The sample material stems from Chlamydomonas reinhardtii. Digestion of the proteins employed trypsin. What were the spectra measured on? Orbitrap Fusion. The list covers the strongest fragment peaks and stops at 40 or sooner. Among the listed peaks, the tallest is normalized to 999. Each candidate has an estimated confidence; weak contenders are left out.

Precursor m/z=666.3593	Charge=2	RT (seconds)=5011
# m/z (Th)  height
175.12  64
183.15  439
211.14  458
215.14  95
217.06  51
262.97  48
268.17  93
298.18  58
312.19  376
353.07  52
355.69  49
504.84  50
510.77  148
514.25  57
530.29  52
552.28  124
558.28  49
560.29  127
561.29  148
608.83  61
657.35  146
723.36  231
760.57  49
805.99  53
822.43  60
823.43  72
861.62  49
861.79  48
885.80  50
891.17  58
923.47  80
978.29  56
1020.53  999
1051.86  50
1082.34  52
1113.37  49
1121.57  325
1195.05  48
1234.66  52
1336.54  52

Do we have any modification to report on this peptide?
None to report.

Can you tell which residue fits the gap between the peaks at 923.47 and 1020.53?
That is a gap of 97.06, so it matches proline (P) (residue mass 97.05).

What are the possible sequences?
PLTPTVYWAQR, very strong

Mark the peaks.
175.12 y1 | 183.15 a2 | 211.14 b2 | 215.14 LT internal | 298.18 PTV internal | 312.19 b3 | 510.77 y8²⁺ | 552.28 y9-H2O²⁺ | 560.29 y4 | 561.29 y9²⁺ | 608.83 y10-H2O²⁺ | 657.35 parent-H2O²⁺ | 723.36 y5 | 822.43 y6 | 923.47 y7 | 1020.53 y8 | 1121.57 y9 | 1234.66 y10

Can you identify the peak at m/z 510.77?
That peak, m/z 510.77, is y8²⁺: the last 8 residues (PTVYWAQR), charge 2+.

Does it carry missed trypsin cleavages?
No site was missed.

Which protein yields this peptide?
Uncharacterized protein (CHLRE_07g341550v5, A8ITQ1), residues 2 to 12.

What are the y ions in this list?
y1, y4, y5, y6, y7, y8, y9 and y10.